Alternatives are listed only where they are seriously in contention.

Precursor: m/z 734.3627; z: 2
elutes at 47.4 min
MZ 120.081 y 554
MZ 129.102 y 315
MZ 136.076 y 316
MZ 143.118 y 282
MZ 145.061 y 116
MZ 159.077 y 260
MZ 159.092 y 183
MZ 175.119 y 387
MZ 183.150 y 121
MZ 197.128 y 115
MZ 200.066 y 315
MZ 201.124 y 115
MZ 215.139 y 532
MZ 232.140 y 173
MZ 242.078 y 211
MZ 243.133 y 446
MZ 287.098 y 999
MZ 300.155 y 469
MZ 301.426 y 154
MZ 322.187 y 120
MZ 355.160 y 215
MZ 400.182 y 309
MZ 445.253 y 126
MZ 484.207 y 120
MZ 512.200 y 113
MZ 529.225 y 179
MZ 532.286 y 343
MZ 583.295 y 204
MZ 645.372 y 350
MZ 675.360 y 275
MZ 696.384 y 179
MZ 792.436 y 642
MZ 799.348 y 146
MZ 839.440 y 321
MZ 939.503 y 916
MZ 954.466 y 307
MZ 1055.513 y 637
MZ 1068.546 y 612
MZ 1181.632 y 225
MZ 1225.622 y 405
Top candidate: (cam)-DNLEFFLSNVGR, probability 40%; or D(cam)NLEFFLSNVGR, probability 30%; or something else, probability 30%
These differ only in where the modification sits.
Marked peaks, assuming the first:
Imm-F	120.081
a1	145.061
y1	175.119
internal LS	201.124
internal LE-CO	215.139
y2	232.140
internal LE	243.133
b2	287.098
b3	400.182
y4	445.253
b4-NH3	512.200
b4	529.225
y5	532.286
y6	645.372
y7	792.436
y8	939.503
y9	1068.546
y10	1181.632

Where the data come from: The biological material was derived from Equus caballus. Sample details: material: embryo (conceptus). Protein digestion was performed with trypsin. Measured on Q Exactive HF (HCD).